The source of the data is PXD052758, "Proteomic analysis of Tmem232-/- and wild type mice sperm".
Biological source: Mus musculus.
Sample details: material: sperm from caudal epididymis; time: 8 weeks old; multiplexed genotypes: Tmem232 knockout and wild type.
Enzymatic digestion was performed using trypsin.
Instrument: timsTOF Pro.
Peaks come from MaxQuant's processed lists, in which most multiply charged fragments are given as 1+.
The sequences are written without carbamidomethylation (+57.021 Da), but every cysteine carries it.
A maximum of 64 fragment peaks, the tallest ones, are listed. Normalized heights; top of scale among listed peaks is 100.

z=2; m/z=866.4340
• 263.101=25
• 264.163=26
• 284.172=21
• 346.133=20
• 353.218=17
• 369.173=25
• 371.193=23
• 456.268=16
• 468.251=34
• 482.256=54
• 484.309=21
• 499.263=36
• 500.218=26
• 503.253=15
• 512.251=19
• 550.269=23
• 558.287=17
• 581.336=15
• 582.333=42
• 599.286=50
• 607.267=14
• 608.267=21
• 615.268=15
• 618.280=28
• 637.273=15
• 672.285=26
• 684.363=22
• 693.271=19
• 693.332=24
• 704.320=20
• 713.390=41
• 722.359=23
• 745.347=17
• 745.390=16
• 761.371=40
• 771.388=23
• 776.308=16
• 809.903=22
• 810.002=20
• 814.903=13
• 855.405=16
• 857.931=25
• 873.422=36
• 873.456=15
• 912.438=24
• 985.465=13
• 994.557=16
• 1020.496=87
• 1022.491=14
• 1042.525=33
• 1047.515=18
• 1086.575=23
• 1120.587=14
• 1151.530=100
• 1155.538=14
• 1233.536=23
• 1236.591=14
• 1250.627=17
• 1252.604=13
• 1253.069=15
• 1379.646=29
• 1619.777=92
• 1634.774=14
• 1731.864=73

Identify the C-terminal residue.
K = lysine.

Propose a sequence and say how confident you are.
LPAAEVMFCTLNTHK (near certain)

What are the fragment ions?
284.17 y_2, 353.22 b_4, 371.19 int AAEV, 482.26 b_5, 499.26 y_4, 581.34 b_6, 599.29 int PAAEVM, 713.39 y_6, 761.37 y_13^2, 809.90 y_14^2, 855.41 y_7-H2O, 857.93 prec-NH3^2, 873.42 y_7, 1020.50 y_8, 1151.53 y_9, 1250.63 y_10, 1379.65 y_11, 1731.86 prec

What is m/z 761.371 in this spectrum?
m/z 761.371, ion y_13^2, the last 13 residues (AAEVMFCTLNTHK), charge 2+.

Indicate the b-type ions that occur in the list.
b4, b5 and b6.

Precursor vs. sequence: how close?
Calculated m/z: 866.4315; error: +2.9 ppm.

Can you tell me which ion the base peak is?
What appears at m/z 1151.530 is y_9, namely the last 9 residues (MFCTLNTHK), charge 1+.